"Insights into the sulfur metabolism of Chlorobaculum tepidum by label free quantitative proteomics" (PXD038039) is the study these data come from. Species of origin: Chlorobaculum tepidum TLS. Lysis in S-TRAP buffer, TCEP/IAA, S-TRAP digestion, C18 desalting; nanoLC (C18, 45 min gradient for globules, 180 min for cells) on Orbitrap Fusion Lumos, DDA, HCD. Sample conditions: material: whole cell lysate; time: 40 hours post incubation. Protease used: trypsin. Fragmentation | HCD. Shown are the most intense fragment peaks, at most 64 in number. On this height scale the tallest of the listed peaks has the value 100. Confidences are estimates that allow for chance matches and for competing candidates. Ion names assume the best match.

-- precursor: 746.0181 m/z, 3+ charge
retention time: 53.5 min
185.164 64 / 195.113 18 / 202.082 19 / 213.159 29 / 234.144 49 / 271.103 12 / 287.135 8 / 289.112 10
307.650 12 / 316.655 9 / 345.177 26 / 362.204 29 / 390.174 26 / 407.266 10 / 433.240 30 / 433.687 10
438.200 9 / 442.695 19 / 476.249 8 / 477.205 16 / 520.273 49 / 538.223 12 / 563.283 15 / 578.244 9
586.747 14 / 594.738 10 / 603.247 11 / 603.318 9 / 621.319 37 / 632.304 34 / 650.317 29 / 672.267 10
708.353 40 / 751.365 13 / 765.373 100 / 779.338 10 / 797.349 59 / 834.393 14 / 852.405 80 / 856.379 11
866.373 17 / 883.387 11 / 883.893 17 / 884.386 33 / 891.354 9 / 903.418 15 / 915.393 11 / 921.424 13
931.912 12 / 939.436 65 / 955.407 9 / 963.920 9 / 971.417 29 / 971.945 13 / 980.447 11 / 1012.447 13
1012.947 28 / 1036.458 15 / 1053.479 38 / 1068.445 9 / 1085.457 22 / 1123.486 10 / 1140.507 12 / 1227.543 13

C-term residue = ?
Lysine [K].

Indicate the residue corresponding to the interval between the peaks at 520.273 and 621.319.
Difference 101.046, in line with threonine (T) (residue mass 101.048).

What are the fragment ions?
a2 185.16, PP internal 195.11, SN internal 202.08, b2 213.16, y2 234.14, SSN-H2O internal 271.10, SAQ internal 287.14, SSN internal 289.11, y3-NH3 345.18, y3 362.20, b4 407.27, y4 433.24, PPPPS internal 476.25, y5 520.27, PPPPSS internal 563.28, PPSSSM(ox) internal 603.25, y6 621.32, y7 708.35, y8 765.37, y9-H2O 834.39, y9 852.41, y19++ 915.39, y10-H2O 921.42, y10 939.44, y20-NH3++ 955.41, y20++ 963.92, y21-CH4SO++ 980.45, y21++ 1012.45, y21++ isotope 1012.95, y11-NH3 1036.46, y11 1053.48, y12-NH3 1123.49, y12 1140.51, y13 1227.54

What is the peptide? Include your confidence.
1. VLPPPPSSSM(ox)SSNSSGSTSAQSK: 0.99